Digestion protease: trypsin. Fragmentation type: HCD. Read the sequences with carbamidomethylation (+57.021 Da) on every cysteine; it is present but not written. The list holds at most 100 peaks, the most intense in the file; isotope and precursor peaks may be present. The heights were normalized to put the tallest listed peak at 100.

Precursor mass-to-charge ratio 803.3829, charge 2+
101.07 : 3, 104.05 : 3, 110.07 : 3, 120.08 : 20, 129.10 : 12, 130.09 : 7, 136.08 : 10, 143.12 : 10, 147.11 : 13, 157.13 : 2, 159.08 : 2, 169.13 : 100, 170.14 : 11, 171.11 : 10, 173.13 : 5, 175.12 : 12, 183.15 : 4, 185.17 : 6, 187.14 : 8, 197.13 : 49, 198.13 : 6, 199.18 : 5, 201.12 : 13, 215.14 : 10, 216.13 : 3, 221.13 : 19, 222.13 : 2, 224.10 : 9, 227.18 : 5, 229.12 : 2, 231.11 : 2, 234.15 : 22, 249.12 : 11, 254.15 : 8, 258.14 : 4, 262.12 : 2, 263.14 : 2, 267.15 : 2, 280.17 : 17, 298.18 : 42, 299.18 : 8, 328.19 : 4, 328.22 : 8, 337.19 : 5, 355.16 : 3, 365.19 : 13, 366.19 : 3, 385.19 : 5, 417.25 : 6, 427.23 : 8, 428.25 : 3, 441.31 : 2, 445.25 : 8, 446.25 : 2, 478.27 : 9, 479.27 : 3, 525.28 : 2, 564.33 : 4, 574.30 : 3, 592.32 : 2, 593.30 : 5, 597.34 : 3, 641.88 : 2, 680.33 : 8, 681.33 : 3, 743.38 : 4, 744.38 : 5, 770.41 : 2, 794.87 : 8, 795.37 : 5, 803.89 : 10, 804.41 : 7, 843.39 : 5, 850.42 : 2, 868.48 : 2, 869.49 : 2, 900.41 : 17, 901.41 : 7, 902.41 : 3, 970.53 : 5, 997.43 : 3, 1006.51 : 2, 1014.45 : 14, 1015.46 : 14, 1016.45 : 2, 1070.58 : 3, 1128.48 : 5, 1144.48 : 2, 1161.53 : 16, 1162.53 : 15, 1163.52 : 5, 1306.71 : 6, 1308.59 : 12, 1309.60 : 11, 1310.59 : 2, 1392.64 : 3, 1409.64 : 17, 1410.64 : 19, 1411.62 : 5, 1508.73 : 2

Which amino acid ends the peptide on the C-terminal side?
K, lysine.

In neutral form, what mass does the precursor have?
1604.751 Da, calculated as (m/z − 1.00728) × 2.

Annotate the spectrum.
y1 +K = 147.11, y2 +S = 234.15, y3 +M = 365.19, y4 +L = 478.27, y5 +D = 593.30, y6 +S = 680.33, y7 +Y = 843.39, y8 +G = 900.41, y9 +N = 1014.45, y10 +F = 1161.53, y11 +F = 1308.59, y12 +T = 1409.64, y13 +V = 1508.73, b2 +PV = 197.13, b3 +T = 298.18, b4 +F = 445.25, b5 +F = 592.32, b10 = 1128.48, y1-H2O = 129.10, y1-NH3 = 130.09, y2-H2O = 216.13, y9-NH3 = 997.43, y10-NH3 = 1144.48, b3-H2O = 280.17, b4-H2O = 427.23, b5-H2O = 574.30, a2 = 169.13, a4 = 417.25, precursor-NH3 2+ = 794.87, int. VT-CO = 173.13, int. VT = 201.12, int. TF-CO = 221.13, int. DL = 229.12, int. TF-H2O = 231.11, int. TF = 249.12, int. FN = 262.12, imm M = 104.05, imm F = 120.08, imm Y = 136.08, a2 isotope = 170.14, b2 isotope = 198.13, int. TF-CO isotope = 222.13, b3 isotope = 299.18, b4 isotope = 446.25, y4 isotope = 479.27, y6 isotope = 681.33, precursor-NH3 2+ isotope = 795.37, y8 isotope = 901.41, y8 2nd isotope = 902.41, y9 isotope = 1015.46, y9 2nd isotope = 1016.45, y10 isotope = 1162.53, y11 isotope = 1309.60, y11 2nd isotope = 1310.59, y12 isotope = 1410.64

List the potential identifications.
{"PVTFFNGYSDLMSK": "99%"}

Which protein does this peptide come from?
Microsomal triglyceride transfer protein large subunit (MTTP, P55157), residues 703 to 716.

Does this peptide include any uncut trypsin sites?
No.

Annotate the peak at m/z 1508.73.
m/z 1508.73 = y13; the last 13 residues (VTFFNGYSDLMSK), charge 1+.

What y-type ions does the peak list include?
y1, y2, y3, y4, y5, y6, y7, y8, y9, y10, y11, y12 and y13.